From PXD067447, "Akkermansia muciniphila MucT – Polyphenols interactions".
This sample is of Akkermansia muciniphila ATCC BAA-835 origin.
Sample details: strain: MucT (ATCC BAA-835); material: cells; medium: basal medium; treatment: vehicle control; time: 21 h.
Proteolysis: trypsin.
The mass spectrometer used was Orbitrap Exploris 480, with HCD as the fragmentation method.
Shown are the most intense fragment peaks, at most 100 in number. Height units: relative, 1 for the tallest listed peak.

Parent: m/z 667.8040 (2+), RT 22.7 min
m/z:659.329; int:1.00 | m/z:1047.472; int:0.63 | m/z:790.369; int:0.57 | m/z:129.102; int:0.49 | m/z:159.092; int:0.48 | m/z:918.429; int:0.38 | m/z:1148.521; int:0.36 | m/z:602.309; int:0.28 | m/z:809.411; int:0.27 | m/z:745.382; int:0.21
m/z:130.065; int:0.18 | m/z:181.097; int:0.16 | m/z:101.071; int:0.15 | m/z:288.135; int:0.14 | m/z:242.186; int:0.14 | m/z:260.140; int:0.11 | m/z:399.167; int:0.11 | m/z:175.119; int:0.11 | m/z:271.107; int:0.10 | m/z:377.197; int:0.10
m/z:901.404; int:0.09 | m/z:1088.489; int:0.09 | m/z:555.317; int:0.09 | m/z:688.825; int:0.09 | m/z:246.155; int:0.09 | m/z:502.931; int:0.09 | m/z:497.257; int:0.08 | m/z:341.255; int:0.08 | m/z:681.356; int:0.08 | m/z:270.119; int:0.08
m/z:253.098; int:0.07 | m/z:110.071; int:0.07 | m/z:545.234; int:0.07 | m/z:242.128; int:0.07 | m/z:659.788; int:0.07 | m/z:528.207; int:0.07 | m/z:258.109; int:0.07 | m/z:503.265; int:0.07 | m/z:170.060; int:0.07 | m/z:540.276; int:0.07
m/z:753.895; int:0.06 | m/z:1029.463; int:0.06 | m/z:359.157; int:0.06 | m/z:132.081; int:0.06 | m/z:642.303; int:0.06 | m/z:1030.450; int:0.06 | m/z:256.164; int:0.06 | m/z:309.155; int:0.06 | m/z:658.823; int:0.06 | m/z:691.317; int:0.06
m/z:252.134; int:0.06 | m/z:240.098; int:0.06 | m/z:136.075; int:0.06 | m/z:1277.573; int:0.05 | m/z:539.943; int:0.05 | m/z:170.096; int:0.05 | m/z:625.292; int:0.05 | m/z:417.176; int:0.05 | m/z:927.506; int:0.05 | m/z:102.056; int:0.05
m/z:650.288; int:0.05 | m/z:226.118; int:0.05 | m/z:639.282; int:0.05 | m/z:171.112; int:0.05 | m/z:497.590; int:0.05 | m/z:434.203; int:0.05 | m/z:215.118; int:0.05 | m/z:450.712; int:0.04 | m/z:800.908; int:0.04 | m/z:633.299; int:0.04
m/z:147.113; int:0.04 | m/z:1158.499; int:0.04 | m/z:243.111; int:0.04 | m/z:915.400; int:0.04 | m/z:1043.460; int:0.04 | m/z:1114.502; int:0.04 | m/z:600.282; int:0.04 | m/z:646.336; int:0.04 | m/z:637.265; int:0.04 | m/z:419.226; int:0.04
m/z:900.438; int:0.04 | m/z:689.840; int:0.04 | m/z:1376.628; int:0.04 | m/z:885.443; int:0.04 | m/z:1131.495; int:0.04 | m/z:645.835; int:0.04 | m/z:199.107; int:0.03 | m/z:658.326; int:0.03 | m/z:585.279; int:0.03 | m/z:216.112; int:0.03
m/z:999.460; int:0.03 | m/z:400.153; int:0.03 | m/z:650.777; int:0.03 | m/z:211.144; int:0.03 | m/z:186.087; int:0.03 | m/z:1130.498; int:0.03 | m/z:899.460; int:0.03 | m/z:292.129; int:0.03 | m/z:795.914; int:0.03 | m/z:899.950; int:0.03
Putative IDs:
#1 WTEQMGPQMAR (confidence 0.99)
Error: +2.0 ppm; Protein: Sun protein (Amuc_0561, B2UP28); Position in protein: 151-161; Organism: Akkermansia muciniphila; Stretches of unproven order: P7-Q8
Assigned peaks:
- imm(Q), 101.071
- imm(E), 102.056
- imm(W), 159.092
- y1, 175.119
- internal PQ, 226.118
- internal EQ-H2O, 240.098
- y2, 246.155
- internal EQ, 258.109
- a2, 260.140
- b2, 288.135
- internal TEQ, 359.157
- y3, 377.197
- b3-H2O, 399.167
- b3, 417.176
- b4-NH3, 528.207
- b4, 545.234
- y5-NH3, 585.279
- y5, 602.309
- y6-NH3, 642.303
- y6, 659.329
- y7, 790.369
- y8-NH3, 901.404
- y8, 918.429
- y9-H2O, 1029.463
- y9-NH3, 1030.450
- y9, 1047.472
- y10-NH3, 1131.495
- y10, 1148.521